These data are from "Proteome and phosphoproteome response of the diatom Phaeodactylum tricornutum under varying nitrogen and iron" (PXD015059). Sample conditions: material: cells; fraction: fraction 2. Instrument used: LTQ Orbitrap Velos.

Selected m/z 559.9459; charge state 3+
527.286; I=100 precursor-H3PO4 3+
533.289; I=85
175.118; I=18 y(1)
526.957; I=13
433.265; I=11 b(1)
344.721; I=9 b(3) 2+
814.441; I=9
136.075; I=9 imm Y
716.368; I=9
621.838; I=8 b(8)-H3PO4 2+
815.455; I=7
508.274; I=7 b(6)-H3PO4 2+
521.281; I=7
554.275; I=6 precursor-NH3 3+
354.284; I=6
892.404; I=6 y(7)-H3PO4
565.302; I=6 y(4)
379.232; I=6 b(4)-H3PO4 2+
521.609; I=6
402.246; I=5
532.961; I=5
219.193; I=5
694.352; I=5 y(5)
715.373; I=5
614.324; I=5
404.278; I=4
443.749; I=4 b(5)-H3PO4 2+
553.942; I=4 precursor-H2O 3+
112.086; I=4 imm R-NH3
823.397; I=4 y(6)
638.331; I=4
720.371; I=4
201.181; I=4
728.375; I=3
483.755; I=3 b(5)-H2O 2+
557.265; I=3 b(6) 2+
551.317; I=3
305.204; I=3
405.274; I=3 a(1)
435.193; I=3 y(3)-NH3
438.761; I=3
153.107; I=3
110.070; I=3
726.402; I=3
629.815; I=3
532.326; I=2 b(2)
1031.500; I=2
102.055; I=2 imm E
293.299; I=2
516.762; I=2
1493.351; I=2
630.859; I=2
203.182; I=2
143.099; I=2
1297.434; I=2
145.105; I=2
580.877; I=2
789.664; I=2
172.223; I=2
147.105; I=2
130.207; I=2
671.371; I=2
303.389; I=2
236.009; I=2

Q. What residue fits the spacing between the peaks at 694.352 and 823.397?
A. Here the gap is 129.045, a match for glutamate (E) with its residue mass of 129.043.

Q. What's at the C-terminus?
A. R = arginine.

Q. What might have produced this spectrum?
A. [iTRAQ8plex]-QVRS[Phospho]EELNYR (prob. 99%)